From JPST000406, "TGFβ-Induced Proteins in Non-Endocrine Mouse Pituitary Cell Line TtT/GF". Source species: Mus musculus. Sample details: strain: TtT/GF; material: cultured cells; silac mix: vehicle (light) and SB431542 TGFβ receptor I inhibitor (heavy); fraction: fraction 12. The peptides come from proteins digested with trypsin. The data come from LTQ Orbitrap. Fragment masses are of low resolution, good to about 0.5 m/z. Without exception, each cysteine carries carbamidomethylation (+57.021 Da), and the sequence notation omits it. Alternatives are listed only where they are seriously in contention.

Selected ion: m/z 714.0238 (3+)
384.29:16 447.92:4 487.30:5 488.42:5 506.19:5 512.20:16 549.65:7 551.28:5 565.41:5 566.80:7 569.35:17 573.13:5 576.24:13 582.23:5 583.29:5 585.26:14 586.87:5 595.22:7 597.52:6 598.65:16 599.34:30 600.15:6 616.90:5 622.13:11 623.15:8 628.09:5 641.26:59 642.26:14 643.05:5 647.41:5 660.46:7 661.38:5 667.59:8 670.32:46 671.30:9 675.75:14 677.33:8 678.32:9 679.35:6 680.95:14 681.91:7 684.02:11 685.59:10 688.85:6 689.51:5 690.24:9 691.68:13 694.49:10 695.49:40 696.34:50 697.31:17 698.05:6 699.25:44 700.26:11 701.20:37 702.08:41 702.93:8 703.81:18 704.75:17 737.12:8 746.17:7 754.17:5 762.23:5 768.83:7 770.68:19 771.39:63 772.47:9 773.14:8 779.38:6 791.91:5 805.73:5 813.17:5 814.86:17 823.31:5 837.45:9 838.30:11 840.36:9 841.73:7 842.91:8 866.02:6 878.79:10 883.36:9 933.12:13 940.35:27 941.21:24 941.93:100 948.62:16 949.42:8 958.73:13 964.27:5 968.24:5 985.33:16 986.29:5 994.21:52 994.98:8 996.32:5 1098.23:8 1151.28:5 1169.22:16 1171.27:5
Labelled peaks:
  384.29 y3
  512.20 y4
  551.28 b6-H2O
  565.41 y10^2
  569.35 b6
  576.24 b12-H2O^2
  585.26 b12^2
  599.34 y5
  600.15 y5 isotope
  771.39 b15^2
  814.86 b16^2
  840.36 y7
  842.91 y15^2
  878.79 b17^2
  940.35 b9
  941.93 y17^2
  994.21 b19^2
Rank 1: ASVPTIQDQASAMQLSQCAK(+6.02) (almost certain, 99%)
Monoisotopic mass: 2139.0396 Da; Backbone bonds with an ion: 11 of 19; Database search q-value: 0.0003; Organism: Mus musculus; Neutral mass: 2139.050 Da